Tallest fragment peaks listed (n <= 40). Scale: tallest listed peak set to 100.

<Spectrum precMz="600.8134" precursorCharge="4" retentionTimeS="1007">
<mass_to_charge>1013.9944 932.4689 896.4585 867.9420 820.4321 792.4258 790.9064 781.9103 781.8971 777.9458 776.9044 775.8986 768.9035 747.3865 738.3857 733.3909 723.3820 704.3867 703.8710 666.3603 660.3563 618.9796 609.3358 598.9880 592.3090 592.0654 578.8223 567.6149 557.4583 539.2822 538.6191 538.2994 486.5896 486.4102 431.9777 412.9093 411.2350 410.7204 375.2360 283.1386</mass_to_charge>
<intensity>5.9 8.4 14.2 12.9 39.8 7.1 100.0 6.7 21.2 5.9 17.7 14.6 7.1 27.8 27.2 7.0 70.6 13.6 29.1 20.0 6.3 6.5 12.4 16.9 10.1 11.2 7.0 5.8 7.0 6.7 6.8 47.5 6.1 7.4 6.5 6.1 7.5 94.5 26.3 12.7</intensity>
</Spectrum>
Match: SALRPSTSRSLYSSSPGGAYVTR
P(correct): 90%
Calculated monoisotopic mass: 2399.2193 Da
Precursor error: +2.1 ppm
Share of listed intensity explained: 76%
Cleavages seen: 10 of 22
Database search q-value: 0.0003
Protein match: Vimentin (Vim, P20152)
Residues: 42-64
Organism: Mus musculus
Observed mass: 2399.224 Da
Matched peaks:
283.1386: int PGGA
375.2360: y3
410.7204: y8++
411.2350: b4-NH3
538.2994: y4
578.8223: b11++
592.3090: y5-NH3
609.3358: y5
660.3563: b12++
666.3603: y6
703.8710: b13++
723.3820: y7
738.3857: b14-H2O++
747.3865: b14++
781.8971: b15-H2O++
790.9064: b15++
820.4321: y8
867.9420: b17++
896.4585: b18++

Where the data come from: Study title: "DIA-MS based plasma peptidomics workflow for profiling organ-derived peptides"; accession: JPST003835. In terms of species, the sample is from Mus musculus. The sample: material: muscle; extract: endogenous peptide extract. The spectra come from peptides that were not subjected to protease digestion. Analysis was carried out on timsTOF HT.